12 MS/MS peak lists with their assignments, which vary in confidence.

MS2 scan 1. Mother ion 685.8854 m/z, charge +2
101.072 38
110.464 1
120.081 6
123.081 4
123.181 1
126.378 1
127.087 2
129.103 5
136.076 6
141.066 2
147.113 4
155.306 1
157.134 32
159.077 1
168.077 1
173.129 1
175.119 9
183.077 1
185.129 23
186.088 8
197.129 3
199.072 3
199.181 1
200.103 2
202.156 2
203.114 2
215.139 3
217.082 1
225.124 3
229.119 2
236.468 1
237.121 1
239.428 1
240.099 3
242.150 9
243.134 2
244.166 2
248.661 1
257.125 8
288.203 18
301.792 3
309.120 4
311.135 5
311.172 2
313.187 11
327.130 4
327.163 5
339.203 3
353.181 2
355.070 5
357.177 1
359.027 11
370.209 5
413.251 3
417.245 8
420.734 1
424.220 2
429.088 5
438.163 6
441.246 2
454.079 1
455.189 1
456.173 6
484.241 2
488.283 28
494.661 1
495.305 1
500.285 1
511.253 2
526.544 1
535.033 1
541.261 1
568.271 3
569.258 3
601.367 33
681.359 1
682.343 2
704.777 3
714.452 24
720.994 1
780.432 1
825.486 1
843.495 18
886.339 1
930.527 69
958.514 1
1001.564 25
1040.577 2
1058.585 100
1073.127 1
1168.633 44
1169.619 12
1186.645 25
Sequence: ALQGASQ(+0.98)IIAEIR
Match confidence: confident, 99%
Calculated monoisotopic mass: 1369.7565 Da
Measured neutral mass: 1369.756 Da
Ions assigned:
- 1058.585: y_10
- 930.527: y_8
- 1168.633: y_11-18
- 101.072: immonium Q
- 601.367: y_5
- 157.134: a_2
- 488.283: y_4
- 1186.645: y_11
- 1001.564: y_9
- 714.452: y_6
- 185.129: b_2
- 843.495: y_7
- 288.203: y_2
- 1169.619: y_11-17
- 313.187: b_3
- 242.150: internal LQ
- 175.119: y_1
- 186.088: internal QG
- 417.245: y_3
- 257.125: internal QGA
- 370.209: b_4
- 215.139: internal Q(+0.98)I-28
- 199.072: internal SQ(+0.98)-18
- 413.251: a_5
- 141.066: internal AS-18
- 441.246: b_5
- 511.253: b_6-17
- 353.181: b_4-17
- 424.220: b_5-17
- 243.134: internal Q(+0.98)I
- 1040.577: y_10-18
- 159.077: internal AS
- 825.486: y_7-18
- 217.082: internal SQ(+0.98)

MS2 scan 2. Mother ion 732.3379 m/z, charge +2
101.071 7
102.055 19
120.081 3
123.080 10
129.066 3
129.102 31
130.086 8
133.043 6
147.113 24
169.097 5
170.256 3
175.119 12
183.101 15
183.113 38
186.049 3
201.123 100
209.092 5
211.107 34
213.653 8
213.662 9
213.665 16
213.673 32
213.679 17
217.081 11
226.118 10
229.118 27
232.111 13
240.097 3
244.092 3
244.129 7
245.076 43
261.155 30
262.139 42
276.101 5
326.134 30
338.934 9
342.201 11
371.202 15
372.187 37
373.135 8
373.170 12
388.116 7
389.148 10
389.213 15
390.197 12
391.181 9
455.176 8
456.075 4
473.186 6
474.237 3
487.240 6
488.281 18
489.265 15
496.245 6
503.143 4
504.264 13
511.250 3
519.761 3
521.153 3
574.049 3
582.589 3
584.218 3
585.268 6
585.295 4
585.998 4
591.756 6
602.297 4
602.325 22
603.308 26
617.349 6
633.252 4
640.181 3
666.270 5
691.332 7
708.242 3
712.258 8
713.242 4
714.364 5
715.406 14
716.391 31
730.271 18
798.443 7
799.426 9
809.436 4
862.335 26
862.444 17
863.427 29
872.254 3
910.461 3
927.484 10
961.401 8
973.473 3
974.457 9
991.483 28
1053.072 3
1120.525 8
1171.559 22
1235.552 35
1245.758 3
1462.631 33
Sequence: EVDEQM(+15.99)LN(+0.98)VQNK
Match confidence: tentative, 50%
Other contenders: EVDEQM(+15.99)LNVQN(+0.98)K (doubtful, 25%); EVDEQM(+15.99)LNVQ(+0.98)NK (doubtful, 15%)
The fragments leave the site open.
Measured neutral mass: 1462.661 Da
Ions assigned for the leading candidate:
- 201.123: a_2
- 245.076: internal DE
- 372.187: y_3-17
- 1235.552: y_10
- 211.107: b_2-18
- 716.391: y_6
- 129.102: y_1-18
- 326.134: b_3-18
- 261.155: y_2
- 863.427: y_7
- 991.483: y_8
- 229.118: b_2
- 603.308: y_5
- 147.113: y_1
- 1171.559: y_10-64
- 102.055: a_1
- 488.281: y_4
- 730.271: b_6-18
- 371.202: y_3-18
- 389.213: y_3
- 217.081: internal DE-28
- 927.484: y_8-64
- 974.457: y_8-17
- 799.426: y_7-64
- 455.176: b_4-18
- 130.086: y_1-17
- 373.135: internal DEQ
- 1120.525: y_9
- 244.129: y_2-17
- 101.071: immonium Q
- 473.186: b_4
- 496.245: y_8^2+
- 276.101: internal QM(+15.99)
- 584.218: b_5-17

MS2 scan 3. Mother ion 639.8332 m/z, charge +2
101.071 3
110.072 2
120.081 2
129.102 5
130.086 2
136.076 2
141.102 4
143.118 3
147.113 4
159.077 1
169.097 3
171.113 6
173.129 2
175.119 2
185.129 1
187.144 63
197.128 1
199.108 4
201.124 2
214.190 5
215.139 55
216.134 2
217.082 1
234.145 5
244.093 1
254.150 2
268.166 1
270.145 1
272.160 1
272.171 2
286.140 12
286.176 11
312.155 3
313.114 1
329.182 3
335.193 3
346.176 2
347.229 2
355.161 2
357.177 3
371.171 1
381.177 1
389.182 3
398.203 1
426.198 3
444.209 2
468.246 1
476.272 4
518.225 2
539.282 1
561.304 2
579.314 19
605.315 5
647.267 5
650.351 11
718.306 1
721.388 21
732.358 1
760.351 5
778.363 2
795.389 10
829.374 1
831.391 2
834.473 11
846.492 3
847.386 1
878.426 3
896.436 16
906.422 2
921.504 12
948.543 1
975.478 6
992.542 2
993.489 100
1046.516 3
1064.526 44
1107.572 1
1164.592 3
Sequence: TLAPTW(+3.99)EELSK
Match confidence: fairly confident, 90%
Calculated monoisotopic mass: 1277.6503 Da
Measured neutral mass: 1277.652 Da
Ions assigned:
- 993.489: y_8
- 187.144: a_2
- 215.139: b_2
- 1064.526: y_9
- 896.436: y_7
- 286.176: b_3
- 795.389: y_6
- 171.113: internal PT-28
- 975.478: y_8-18
- 129.102: y_1-18
- 605.315: y_5
- 234.145: y_2
- 647.267: internal PTW(+3.99)EE
- 760.351: internal PTW(+3.99)EEL
- 199.108: internal PT
- 147.113: y_1
- 476.272: y_4
- 141.102: internal AP-28
- 1046.516: y_9-18
- 169.097: internal AP
- 878.426: y_7-18
- 389.182: internal PTW(+3.99)
- 518.225: internal PTW(+3.99)E
- 173.129: internal LS-28
- 130.086: y_1-17
- 347.229: y_3
- 216.134: y_2-18
- 778.363: y_6-17
- 201.124: internal LS
- 268.166: b_3-18
- 270.145: internal APT
- 371.171: internal PTW(+3.99)-18
- 197.128: b_2-18
- 185.129: internal LA

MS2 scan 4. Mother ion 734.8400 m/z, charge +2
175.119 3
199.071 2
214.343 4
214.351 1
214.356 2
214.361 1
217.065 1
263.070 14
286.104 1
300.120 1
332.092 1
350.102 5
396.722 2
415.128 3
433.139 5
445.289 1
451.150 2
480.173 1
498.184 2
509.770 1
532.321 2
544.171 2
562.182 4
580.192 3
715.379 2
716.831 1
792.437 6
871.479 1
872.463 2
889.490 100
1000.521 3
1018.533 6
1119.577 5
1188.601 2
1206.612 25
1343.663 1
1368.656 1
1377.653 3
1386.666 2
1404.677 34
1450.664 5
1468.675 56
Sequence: M(+15.99)DSTEPPYSQK(+14.02)R
Match confidence: fairly confident, 90%
Calculated monoisotopic mass: 1467.6664 Da
Measured neutral mass: 1467.665 Da
Ions assigned:
- 889.490: y_7
- 1468.675: prec
- 1206.612: y_10
- 263.070: b_2
- 792.437: y_6
- 1018.533: y_8
- 1119.577: y_9
- 433.139: b_4-18
- 350.102: b_3
- 562.182: b_5-18
- 175.119: y_1
- 580.192: b_5
- 1000.521: y_8-18
- 199.071: b_2-64
- 715.379: internal PPYSQK(+14.02)
- 1188.601: y_10-18
- 872.463: y_7-17
- 451.150: b_4
- 396.722: y_6^2+
- 532.321: y_4
- 286.104: b_3-64
- 509.770: y_8^2+
- 871.479: y_7-18
- 445.289: y_3
- 332.092: b_3-18

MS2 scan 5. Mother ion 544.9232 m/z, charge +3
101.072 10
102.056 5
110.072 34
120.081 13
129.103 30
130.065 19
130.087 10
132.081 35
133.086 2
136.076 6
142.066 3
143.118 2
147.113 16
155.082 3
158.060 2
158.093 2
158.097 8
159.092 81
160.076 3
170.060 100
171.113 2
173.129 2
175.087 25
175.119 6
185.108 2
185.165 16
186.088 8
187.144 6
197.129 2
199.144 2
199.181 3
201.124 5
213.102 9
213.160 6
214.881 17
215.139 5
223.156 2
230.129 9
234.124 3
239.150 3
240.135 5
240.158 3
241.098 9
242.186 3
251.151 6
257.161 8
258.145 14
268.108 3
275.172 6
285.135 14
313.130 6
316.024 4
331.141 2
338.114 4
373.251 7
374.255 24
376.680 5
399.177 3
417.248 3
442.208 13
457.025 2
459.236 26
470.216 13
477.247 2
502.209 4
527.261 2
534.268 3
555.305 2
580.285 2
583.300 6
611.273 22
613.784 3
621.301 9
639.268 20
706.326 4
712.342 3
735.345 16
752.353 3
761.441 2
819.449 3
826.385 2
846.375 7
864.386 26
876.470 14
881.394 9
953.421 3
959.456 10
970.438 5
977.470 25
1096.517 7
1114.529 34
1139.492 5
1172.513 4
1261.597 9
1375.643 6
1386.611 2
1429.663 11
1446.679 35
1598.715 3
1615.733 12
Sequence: WANFHLENSGW(+15.99)QK
Match confidence: leaning, 75%
Measured neutral mass: 1631.748 Da
Ions assigned:
- 159.092: immonium W
- 1446.679: y_12
- 1114.529: y_9
- 110.072: immonium H
- 129.103: y_1-18
- 459.236: y_3-18
- 864.386: y_7
- 977.470: y_8
- 639.268: b_5-17
- 147.113: y_1
- 735.345: y_6
- 258.145: y_2-17
- 285.135: internal FH
- 120.081: immonium F
- 470.216: internal ANFH
- 1429.663: y_12-17
- 130.087: y_1-17
- 101.072: immonium Q
- 959.456: y_8-18
- 881.394: b_7-17
- 1261.597: y_10
- 230.129: a_2
- 621.301: y_5
- 257.161: y_2-18
- 186.088: internal AN
- 846.375: y_7-18
- 1096.517: y_9-18
- 275.172: y_2
- 1375.643: y_11
- 251.151: internal HL
- 102.056: immonium E
- 1139.492: b_10-17
- 376.680: b_6-17^2+
- 502.209: b_4-17
- 534.268: y_4
- 752.353: b_6-17
- 399.177: internal NFH
- 527.261: internal FHLE
- 158.093: internal AN-28
- 223.156: internal HL-28
- 477.247: y_3
- 331.141: internal W(+15.99)Q

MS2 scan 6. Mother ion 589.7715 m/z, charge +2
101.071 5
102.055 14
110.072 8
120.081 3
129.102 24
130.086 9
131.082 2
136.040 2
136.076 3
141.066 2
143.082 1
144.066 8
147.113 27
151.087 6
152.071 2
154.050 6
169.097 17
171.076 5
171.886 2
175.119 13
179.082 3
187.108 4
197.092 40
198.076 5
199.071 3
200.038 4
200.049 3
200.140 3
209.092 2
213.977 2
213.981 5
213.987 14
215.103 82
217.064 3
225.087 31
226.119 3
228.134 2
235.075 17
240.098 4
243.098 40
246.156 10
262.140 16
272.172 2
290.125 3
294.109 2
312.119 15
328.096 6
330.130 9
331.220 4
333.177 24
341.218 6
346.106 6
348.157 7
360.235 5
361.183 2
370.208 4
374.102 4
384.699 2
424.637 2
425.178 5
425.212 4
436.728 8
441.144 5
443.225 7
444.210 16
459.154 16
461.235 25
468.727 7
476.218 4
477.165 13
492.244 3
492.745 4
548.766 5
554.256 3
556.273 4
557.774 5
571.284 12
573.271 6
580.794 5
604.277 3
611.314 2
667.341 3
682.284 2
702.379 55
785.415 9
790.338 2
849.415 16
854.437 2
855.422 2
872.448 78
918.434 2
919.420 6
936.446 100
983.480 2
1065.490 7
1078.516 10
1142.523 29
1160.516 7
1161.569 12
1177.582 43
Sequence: (+42.01)-AESM(+15.99)LQQADK
Match confidence: leaning, 75%
Measured neutral mass: 1177.528 Da
Ions assigned:
- 936.446: y_8
- 215.103: a_2
- 872.448: y_8-64
- 702.379: y_6
- 243.098: b_2
- 225.087: b_2-18
- 147.113: y_1
- 461.235: y_4
- 333.177: y_3
- 129.102: y_1-18
- 235.075: internal SM(+15.99)
- 262.140: y_2
- 459.154: b_4-18
- 444.210: y_4-17
- 849.415: y_7
- 312.119: b_3-18
- 102.055: immonium E
- 477.165: b_4
- 571.284: y_5-18
- 785.415: y_7-64
- 330.130: b_3
- 130.086: y_1-17
- 436.728: y_8-64^2+
- 1065.490: y_9
- 348.157: internal SM(+15.99)L
- 468.727: y_8^2+
- 443.225: y_4-18
- 919.420: y_8-17
- 101.071: immonium Q
- 557.774: prec-64^2+
- 425.212: y_7^2+
- 476.218: internal SM(+15.99)LQ
- 370.208: internal LQQ
- 217.064: internal SM(+15.99)-18
- 918.434: y_8-18

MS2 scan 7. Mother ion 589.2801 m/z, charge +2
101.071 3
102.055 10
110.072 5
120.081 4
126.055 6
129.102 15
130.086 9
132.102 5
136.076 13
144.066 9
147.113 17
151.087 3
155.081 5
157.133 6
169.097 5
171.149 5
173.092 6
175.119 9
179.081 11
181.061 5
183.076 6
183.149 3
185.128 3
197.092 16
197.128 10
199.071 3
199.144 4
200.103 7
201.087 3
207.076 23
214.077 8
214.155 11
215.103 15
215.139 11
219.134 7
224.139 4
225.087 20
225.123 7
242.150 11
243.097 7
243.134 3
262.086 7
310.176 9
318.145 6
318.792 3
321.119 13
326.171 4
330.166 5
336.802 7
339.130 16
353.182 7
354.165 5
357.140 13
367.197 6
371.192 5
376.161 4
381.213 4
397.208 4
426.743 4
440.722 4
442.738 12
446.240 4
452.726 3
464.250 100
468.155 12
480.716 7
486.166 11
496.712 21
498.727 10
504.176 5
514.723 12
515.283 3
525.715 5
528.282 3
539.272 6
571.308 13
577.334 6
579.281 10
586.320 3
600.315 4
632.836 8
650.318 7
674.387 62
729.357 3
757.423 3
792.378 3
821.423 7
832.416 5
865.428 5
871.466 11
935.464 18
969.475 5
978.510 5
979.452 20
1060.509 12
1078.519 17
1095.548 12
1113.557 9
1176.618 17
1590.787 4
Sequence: (+42.01)-EANM(+15.99)PLPGYK
Match confidence: leaning, 65%
Measured neutral mass: 1176.546 Da
Ions assigned:
- 464.250: y_4
- 674.387: y_6
- 225.087: b_2-18
- 935.464: y_8
- 147.113: y_1
- 339.130: b_3-18
- 129.102: y_1-18
- 215.103: a_2
- 357.140: b_3
- 136.076: immonium Y
- 871.466: y_8-64
- 486.166: b_4-18
- 102.055: immonium E
- 130.086: y_1-17
- 310.176: y_2
- 144.066: a_1
- 650.318: b_6-64
- 821.423: y_7
- 243.097: b_2
- 318.145: internal PGY
- 577.334: y_5
- 367.197: y_3
- 504.176: b_4
- 446.240: y_4-18
- 757.423: y_7-64
- 528.282: internal PLPGY

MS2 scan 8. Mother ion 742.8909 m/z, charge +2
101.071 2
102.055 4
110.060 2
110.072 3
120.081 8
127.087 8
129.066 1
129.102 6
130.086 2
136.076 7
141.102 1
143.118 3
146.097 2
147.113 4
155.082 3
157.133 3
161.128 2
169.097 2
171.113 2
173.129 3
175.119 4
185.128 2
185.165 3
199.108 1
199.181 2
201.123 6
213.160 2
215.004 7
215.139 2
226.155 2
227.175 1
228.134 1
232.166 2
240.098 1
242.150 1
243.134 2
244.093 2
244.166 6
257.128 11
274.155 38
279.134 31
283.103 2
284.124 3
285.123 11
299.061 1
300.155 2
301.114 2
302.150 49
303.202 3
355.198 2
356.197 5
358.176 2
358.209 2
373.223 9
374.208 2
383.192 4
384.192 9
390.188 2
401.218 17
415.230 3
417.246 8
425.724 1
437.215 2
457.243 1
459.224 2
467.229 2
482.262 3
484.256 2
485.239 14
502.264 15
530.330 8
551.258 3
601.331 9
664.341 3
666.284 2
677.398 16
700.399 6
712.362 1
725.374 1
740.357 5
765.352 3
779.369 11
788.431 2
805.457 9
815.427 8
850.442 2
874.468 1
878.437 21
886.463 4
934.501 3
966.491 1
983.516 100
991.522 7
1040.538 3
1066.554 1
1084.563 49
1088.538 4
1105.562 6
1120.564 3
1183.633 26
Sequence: (+26.02)-QFVTPADVVSGNPK
Match confidence: fairly confident, 90%
Calculated monoisotopic mass: 1483.7671 Da
Measured neutral mass: 1483.767 Da
Ions assigned:
- 983.516: b_9
- 302.150: b_2
- 1084.563: y_11
- 274.155: a_2
- 1183.633: y_12
- 401.218: b_3
- 502.264: b_4
- 485.239: b_4-17
- 285.123: b_2-17
- 373.223: a_3
- 384.192: b_3-17
- 601.331: y_6
- 120.081: immonium F
- 815.427: y_8
- 127.087: a_1
- 244.166: y_2
- 700.399: y_7
- 129.102: y_1-18
- 201.123: internal VT
- 886.463: y_9
- 383.192: internal PADV
- 147.113: y_1
- 173.129: internal VT-28
- 284.124: internal PAD
- 415.230: y_4
- 482.262: internal PADVV
- 155.082: b_1
- 101.071: immonium Q
- 130.086: y_1-17
- 484.256: b_4-18
- 169.097: internal PA
- 171.113: internal TP-28
- 226.155: y_2-18
- 358.209: y_3
- 199.108: internal TP
- 141.102: internal PA-28
- 966.491: b_9-17
- 1066.554: y_11-18

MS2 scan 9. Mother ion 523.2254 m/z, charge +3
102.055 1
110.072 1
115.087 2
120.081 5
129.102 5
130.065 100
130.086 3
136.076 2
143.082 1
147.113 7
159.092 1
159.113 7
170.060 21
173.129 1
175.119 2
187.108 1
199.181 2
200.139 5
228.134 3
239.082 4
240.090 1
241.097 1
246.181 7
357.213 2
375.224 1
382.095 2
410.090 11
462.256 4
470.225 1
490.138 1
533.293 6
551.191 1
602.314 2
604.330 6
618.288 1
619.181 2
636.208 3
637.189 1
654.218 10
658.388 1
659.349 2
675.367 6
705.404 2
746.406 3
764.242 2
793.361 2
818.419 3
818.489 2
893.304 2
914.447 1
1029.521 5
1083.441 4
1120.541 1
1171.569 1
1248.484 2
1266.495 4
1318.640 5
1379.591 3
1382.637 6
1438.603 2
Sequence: NLEPEWAAAASEVK with an iron(III) ion in place of three protons (+52.911 Da) (unlocalised)
Match confidence: fairly confident, 90%
Measured neutral mass: 1566.654 Da
Ions assigned:
- 410.090: b_3
- 147.113: y_1
- 246.181: y_2
- 675.367: y_7
- 533.293: y_5
- 604.330: y_6
- 200.139: a_2
- 129.102: y_1-18
- 462.256: y_4
- 228.134: b_2
- 130.086: y_1-17
- 746.406: y_8
- 382.095: a_3
- 357.213: y_3-18
- 893.304: b_7
- 102.055: immonium E
- 375.224: y_3
- 159.092: immonium W

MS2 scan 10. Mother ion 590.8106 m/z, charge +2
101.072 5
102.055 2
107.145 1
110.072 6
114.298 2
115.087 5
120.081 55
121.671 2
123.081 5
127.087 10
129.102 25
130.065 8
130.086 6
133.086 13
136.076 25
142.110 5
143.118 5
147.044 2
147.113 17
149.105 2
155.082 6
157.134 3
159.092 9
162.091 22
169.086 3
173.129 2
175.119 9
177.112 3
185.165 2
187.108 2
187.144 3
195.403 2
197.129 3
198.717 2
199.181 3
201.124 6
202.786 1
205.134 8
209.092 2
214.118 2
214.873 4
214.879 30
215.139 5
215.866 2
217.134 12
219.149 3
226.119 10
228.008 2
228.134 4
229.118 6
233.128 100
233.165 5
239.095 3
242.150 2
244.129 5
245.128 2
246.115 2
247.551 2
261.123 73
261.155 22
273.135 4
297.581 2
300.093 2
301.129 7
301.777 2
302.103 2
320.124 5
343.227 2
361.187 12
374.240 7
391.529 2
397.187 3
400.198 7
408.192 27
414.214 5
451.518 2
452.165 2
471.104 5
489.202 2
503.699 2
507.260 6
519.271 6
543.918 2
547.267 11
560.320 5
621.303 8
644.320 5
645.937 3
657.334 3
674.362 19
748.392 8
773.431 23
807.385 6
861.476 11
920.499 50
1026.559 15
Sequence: (+26.02)-YAFVNWINK
Match confidence: fairly confident, 85%
Calculated monoisotopic mass: 1179.6077 Da
Measured neutral mass: 1179.607 Da
Ions assigned:
- 233.128: a_2
- 261.123: b_2
- 120.081: immonium F
- 920.499: y_7
- 408.192: b_3
- 136.076: immonium Y
- 129.102: y_1-18
- 773.431: y_6
- 261.155: y_2
- 162.091: a_1
- 674.362: y_5
- 147.113: y_1
- 361.187: internal FVN
- 547.267: internal FVNW
- 159.092: immonium W
- 621.303: b_5
- 400.198: internal VNW
- 374.240: y_3
- 301.129: internal NW
- 807.385: b_6
- 130.086: y_1-17
- 507.260: b_4
- 244.129: y_2-17
- 560.320: y_4
- 414.214: internal NWI
- 273.135: internal NW-28
- 228.134: internal IN
- 657.334: y_5-17
- 214.118: internal VN

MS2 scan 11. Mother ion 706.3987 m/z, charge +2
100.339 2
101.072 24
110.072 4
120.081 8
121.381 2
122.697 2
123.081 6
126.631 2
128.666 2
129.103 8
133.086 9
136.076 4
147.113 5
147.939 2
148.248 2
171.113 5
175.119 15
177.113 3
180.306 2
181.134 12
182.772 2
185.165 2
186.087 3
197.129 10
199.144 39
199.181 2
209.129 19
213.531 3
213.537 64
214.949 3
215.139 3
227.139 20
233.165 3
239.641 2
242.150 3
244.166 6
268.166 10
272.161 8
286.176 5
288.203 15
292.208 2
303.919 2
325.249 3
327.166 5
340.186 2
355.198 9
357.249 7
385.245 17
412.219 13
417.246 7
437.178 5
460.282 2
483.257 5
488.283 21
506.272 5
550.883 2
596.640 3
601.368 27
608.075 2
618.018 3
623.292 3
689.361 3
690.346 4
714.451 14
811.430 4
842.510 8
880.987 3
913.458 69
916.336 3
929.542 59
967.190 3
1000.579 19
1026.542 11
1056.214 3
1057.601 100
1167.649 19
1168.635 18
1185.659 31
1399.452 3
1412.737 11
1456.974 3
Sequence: (+42.01)-ALQGASQIIAEIR
Match confidence: leaning, 80%
Measured neutral mass: 1410.783 Da
Ions assigned:
- 1057.601: y_10
- 929.542: y_8
- 199.144: a_2
- 1185.659: y_11
- 601.368: y_5
- 101.072: immonium Q
- 488.283: y_4
- 227.139: b_2
- 209.129: b_2-18
- 1167.649: y_11-18
- 1000.579: y_9
- 1168.635: y_11-17
- 288.203: y_2
- 175.119: y_1
- 714.451: y_6
- 412.219: b_4
- 355.198: b_3
- 842.510: y_7
- 417.246: y_3
- 483.257: b_5
- 811.430: b_8
- 186.087: internal QG
- 242.150: internal LQ

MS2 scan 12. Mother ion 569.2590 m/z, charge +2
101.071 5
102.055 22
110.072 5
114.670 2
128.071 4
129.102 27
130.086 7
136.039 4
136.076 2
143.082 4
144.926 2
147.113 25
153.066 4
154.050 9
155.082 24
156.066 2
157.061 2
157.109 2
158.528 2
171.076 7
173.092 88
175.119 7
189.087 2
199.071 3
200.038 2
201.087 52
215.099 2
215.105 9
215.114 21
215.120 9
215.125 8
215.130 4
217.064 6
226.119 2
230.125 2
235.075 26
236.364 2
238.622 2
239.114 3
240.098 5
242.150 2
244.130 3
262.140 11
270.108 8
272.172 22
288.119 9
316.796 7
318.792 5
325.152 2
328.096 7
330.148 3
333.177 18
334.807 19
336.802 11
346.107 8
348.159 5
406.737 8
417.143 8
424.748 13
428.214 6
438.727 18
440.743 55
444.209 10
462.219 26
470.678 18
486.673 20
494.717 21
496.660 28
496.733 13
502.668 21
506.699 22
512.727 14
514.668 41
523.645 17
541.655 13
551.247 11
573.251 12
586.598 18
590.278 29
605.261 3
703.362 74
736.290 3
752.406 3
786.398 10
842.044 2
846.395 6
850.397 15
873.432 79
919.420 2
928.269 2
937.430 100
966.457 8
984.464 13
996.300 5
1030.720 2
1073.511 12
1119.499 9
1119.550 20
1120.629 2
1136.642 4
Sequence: AESM(+15.99)LQQ(+0.98)ADK
Match confidence: confident, 99%
Calculated monoisotopic mass: 1136.5020 Da
Measured neutral mass: 1136.503 Da
Ions assigned:
- 937.430: y_8
- 173.092: a_2
- 873.432: y_8-64
- 703.362: y_6
- 201.087: b_2
- 590.278: y_5
- 129.102: y_1-18
- 462.219: y_4
- 147.113: y_1
- 102.055: immonium E
- 333.177: y_3
- 850.397: y_7
- 573.251: y_5-17
- 262.140: y_2
- 786.398: y_7-64
- 444.209: y_4-18
- 288.119: b_3
- 270.108: b_3-18
- 417.143: b_4-18
- 130.086: y_1-17
- 101.071: immonium Q
- 348.159: internal SM(+15.99)L
- 330.148: internal SM(+15.99)L-18
- 244.130: y_2-18
- 919.420: y_8-18

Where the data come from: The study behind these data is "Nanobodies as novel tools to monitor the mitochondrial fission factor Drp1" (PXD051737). Sample species: Homo sapiens. Proteolysis was carried out with trypsin. Instrument | Q Exactive HF. Fragment m/z values are singly charged equivalents where a charge could be assigned, and as recorded otherwise.